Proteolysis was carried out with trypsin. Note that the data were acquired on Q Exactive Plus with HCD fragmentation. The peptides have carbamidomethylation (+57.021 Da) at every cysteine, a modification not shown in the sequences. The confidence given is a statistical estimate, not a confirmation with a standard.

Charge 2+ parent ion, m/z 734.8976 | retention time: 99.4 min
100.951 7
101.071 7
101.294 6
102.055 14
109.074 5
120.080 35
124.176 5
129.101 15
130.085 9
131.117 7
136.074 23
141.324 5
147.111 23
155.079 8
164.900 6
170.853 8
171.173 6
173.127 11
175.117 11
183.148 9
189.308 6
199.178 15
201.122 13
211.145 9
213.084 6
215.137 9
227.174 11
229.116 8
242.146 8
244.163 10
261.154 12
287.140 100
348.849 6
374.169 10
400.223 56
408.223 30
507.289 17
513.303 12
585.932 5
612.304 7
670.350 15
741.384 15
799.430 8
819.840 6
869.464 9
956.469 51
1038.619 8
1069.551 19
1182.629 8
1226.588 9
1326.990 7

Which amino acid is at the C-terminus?
K, lysine.

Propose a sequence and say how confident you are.
- (ac)-MILISQAYVFNK | confident

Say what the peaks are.
147.111 = y1; 261.154 = y2; 408.223 = y3; 507.289 = y4; 670.350 = y5; 741.384 = y6; 869.464 = y7; 956.469 = y8; 1069.551 = y9; 1182.629 = y10; 287.140 = b2; 400.223 = b3; 513.303 = b4; 799.430 = b7; 129.101 = y1-18; 130.085 = y1-17; 173.127 = IS-28 internal; 199.178 = IL-28 internal; 201.122 = IS internal; 227.174 = IL internal; 101.071 = Imm-Q; 120.080 = Imm-F; 136.074 = Imm-Y